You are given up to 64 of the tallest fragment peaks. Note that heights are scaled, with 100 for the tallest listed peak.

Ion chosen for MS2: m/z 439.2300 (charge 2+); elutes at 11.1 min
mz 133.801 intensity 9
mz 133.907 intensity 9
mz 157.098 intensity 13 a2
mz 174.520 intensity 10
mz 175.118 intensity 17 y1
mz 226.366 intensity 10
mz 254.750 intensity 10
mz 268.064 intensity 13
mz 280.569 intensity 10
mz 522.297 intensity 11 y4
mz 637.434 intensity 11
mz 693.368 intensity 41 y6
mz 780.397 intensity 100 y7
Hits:
1) PSGNYLAR [99%]
Modified residues: none
Elemental formula: C38H60N12O12
Calculated monoisotopic mass: 876.4454 Da
Precursor error: +0.1 ppm
Matched intensity: 69%
Backbone bonds with an ion: 4 of 7
Protein: Trimethylamine methyltransferase (CPZ25_013915, A0A4P9C9V4)
Precursor neutral mass: 876.445 Da
Stretches of unproven order: G3-N4, Y5-A7

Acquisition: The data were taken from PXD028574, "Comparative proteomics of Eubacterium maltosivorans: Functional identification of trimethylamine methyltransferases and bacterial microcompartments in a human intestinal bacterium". Organism: Eubacterium maltosivorans. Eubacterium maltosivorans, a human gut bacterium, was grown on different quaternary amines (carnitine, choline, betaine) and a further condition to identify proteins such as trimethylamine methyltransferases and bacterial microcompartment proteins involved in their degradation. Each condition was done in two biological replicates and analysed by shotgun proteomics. Conditions of this sample: material: cells; medium: basal medium with 2.5 g/L peptone and 2.5 g/L yeast extract; treatment: carnitine; dose: 20 mM; time: late exponential phase. enzyme=trypsin. Instrument used: Orbitrap Exploris 480. Fragmentation used: HCD.